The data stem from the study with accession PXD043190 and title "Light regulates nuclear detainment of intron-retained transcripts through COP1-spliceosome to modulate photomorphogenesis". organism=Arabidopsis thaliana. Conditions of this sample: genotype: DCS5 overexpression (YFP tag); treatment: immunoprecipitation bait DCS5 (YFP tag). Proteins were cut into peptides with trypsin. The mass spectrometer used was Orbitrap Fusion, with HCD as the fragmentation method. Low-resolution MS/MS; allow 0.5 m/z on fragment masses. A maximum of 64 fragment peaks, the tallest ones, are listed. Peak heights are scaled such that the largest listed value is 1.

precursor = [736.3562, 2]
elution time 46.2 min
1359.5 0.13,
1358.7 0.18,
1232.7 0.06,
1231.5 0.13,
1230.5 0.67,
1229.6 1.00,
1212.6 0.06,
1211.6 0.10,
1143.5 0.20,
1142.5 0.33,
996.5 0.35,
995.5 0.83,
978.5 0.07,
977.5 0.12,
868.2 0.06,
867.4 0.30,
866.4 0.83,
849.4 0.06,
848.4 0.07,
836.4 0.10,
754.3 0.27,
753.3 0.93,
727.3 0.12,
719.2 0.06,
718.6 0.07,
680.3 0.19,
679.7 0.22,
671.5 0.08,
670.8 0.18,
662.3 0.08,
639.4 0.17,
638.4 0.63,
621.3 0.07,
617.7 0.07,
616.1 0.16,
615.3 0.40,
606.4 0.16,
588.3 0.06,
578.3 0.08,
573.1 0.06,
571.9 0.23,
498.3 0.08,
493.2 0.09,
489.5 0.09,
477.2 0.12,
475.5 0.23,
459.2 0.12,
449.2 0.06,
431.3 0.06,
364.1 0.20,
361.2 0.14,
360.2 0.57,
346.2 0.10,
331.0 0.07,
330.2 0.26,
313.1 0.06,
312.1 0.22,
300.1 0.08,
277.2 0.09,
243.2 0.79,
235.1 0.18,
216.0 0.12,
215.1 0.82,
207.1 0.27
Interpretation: IESFELDYDGKR
Assignment confidence: 99%
Close rivals: none
Modifications: none | Monoisotopic mass: 1470.6991 Da | Mass error: -0.8 ppm | Intensity explained: 81% | Bond coverage: 8 of 11 | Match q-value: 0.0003 | Precursor neutral mass: 1470.698 Da | Order not shown by the fragments: Y8-D9, G10-R12
Ions assigned: 215.1 (a2), 243.2 (b2), 312.1 (b3-H2O), 330.2 (b3), 360.2 (y3), 361.2 (y3+i), 449.2 (a4), 459.2 (b4-H2O), 477.2 (b4), 498.3 (y8^2), 571.9 (y9^2), 578.3 (a5), 588.3 (b5-H2O), 606.4 (b5 or y10-H2O^2), 615.3 (y10^2), 621.3 (y5-NH3), 638.4 (y5), 639.4 (y5+i), 670.8 (y11-H2O^2), 679.7 (y11^2), 719.2 (b6), 727.3 (parent-H2O^2), 753.3 (y6), 754.3 (y6+i), 848.4 (y7-H2O), 866.4 (y7), 867.4 (y7+i), 977.5 (y8-H2O), 995.5 (y8), 996.5 (y8+i), 1142.5 (y9), 1143.5 (y9+i), 1211.6 (y10-H2O), 1229.6 (y10), 1230.5 (y10+i), 1358.7 (y11), 1359.5 (y11+i)